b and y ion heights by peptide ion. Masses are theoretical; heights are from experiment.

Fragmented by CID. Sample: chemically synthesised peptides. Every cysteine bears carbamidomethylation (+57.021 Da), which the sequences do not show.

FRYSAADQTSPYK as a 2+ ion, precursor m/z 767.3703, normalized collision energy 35
811.373|100.0 b7,
1127.512|63.9 b10,
723.367|44.3 y6,
407.229|43.7 y3,
1387.628|18.1 b12,
1230.564|17.4 y11,
494.261|16.3 y4,
1040.480|16.0 b9,
939.432|15.0 b8,
696.346|11.5 b6,
595.309|10.7 y5,
838.394|9.2 y7,
1067.500|7.5 y10,
909.431|7.4 y8,
304.177|5.9 b2,
310.176|5.7 y2,
980.468|5.0 y9,
625.309|4.7 b5,
554.272|2.5 b4,
694.318|2.4 b12²⁺,
693.836|1.5 y12²⁺,
467.240|1.5 b3,
612.786|1.4 b11²⁺,
520.743|0.9 b9²⁺,
406.190|0.9 b7²⁺,
564.259|0.8 b10²⁺,
470.220|0.6 b8²⁺,
455.219|0.4 y8²⁺,
1224.564|0.3 b11,
534.254|0.2 y10²⁺,
490.738|0.2 y9²⁺,
362.187|0.1 y6²⁺

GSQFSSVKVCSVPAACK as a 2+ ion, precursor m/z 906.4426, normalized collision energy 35
546.270|100.0 y5,
821.415|65.1 b8,
1266.615|57.8 b12,
1119.565|43.0 y10,
991.470|35.2 y9,
892.402|24.9 y8,
1305.665|17.2 y12,
920.484|16.8 b9,
732.371|11.7 y7,
378.181|11.6 y3,
1505.742|11.5 b15,
307.143|11.3 y2,
1392.697|10.0 y13,
770.387|9.5 y14²⁺,
1218.633|9.2 y11,
1080.514|9.0 b10,
693.320|8.9 b7,
645.339|7.6 y6,
877.932|6.0 y16²⁺,
834.416|5.4 y15²⁺,
1434.705|5.2 b14,
1539.766|3.9 y14,
449.218|3.8 y4,
1167.546|3.6 b11,
507.220|3.3 b5,
696.852|2.8 y13²⁺,
653.336|2.7 y12²⁺,
420.188|2.3 b4,
833.390|2.0 b16²⁺,
594.252|2.0 b6,
1665.772|1.8 b16,
1363.667|1.5 b13,
560.286|1.1 y10²⁺,
496.239|1.1 y9²⁺,
411.211|1.0 b8²⁺,
753.375|0.9 b15²⁺,
273.119|0.6 b3,
584.277|0.3 b11²⁺,
1667.824|0.2 y15,
682.337|0.1 b13²⁺

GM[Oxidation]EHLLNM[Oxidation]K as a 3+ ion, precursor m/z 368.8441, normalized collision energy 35
450.734|100.0 y7²⁺,
408.191|18.6 y3,
317.683|18.0 y5²⁺,
205.064|12.2 b2,
521.275|11.7 y4,
471.166|9.1 b4,
524.252|7.6 y8²⁺,
386.213|7.4 y6²⁺,
349.171|5.8 b6²⁺,
634.359|4.0 y5,
292.628|3.3 b5²⁺,
261.141|2.8 y4²⁺,
236.086|2.0 b4²⁺,
294.148|1.3 y2,
334.107|1.3 b3,
479.710|0.9 b8²⁺,
584.250|0.8 b5,
147.113|0.8 y1,
697.334|0.6 b6,
811.377|0.4 b7,
406.192|0.3 b7²⁺

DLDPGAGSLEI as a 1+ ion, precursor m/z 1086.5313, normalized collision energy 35
743.393|100.0 y8,
955.437|68.4 b10,
826.394|39.1 b9,
858.420|16.1 y9,
713.310|9.9 b8,
569.257|5.4 b6,
626.278|4.2 b7,
971.504|4.2 y10,
589.319|1.9 y6,
646.341|1.7 y7,
518.282|0.7 y5,
461.261|0.3 y4,
374.229|0.2 y3,
441.198|0.1 b4,
498.219|0.1 b5,
344.145|0.1 b3

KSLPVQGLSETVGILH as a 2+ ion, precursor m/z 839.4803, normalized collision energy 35
1522.884|100.0 b15,
1349.742|76.0 y13,
1409.800|69.8 b14,
675.375|56.0 y13²⁺,
1025.563|54.0 y10,
731.917|34.7 y14²⁺,
1239.694|29.6 b12,
855.457|28.9 y8,
639.382|28.5 y6,
439.266|23.1 y4,
269.161|23.0 y2,
823.504|20.4 b8,
1296.716|19.2 b13,
648.862|17.3 b13²⁺,
1039.578|15.9 b10,
968.541|15.1 y9,
653.398|13.9 b6,
705.404|13.3 b14²⁺,
1153.621|13.2 y11,
761.946|11.2 b15²⁺,
768.425|10.4 y7,
525.340|10.4 b5,
538.335|10.1 y5,
1140.626|9.6 b11,
1549.858|8.9 y15,
775.433|8.6 y15²⁺,
1252.690|8.3 y12,
329.218|7.9 b3,
910.536|6.3 b9,
382.245|6.0 y3,
710.420|5.8 b7,
1462.826|4.1 y14,
626.848|3.3 y12²⁺,
577.314|2.7 y11²⁺,
484.774|2.0 y9²⁺,
412.255|1.7 b8²⁺,
513.285|1.6 y10²⁺,
620.351|1.6 b12²⁺,
520.293|1.1 b10²⁺,
426.271|1.0 b4,
428.232|0.5 y8²⁺